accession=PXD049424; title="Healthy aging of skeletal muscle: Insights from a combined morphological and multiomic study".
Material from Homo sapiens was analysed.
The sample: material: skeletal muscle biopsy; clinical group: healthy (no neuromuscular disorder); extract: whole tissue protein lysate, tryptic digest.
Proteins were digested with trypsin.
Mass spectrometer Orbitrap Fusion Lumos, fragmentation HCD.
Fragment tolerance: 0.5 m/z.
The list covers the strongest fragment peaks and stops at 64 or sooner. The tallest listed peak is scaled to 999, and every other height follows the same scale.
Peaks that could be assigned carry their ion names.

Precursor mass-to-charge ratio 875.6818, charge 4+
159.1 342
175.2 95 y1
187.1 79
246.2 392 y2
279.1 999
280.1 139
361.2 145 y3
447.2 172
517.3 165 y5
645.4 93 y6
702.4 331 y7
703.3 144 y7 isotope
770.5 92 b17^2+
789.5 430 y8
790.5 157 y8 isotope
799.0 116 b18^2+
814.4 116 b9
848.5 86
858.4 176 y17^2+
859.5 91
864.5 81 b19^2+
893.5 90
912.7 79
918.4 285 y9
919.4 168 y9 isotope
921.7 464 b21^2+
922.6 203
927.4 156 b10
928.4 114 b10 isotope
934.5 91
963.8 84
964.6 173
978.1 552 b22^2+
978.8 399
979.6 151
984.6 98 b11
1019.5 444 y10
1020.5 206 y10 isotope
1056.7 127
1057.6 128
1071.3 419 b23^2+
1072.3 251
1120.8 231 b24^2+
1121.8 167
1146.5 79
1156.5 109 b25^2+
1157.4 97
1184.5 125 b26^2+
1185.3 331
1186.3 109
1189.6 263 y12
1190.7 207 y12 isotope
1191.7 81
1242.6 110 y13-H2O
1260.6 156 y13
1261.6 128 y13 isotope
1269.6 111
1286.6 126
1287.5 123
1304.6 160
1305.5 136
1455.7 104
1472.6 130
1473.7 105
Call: TGAHHGPGVLGPSGGQEGMGGIWVAGLTESGQGVDAR
Confidence in the match: 90%
Mods: none; Theoretical neutral mass: 3498.6699 Da; Share of listed intensity explained: 55%; Source protein: Isoform 5 of Immunoglobulin-like and fibronectin type III domain-containing protein 1 (IGFN1, Q86VF2-5); Protein positions: 850-886; Taxon: Homo sapiens; Observed mass: 3498.698 Da; Residues whose order the peaks leave open: T1-V9, P12-E17, G33-V34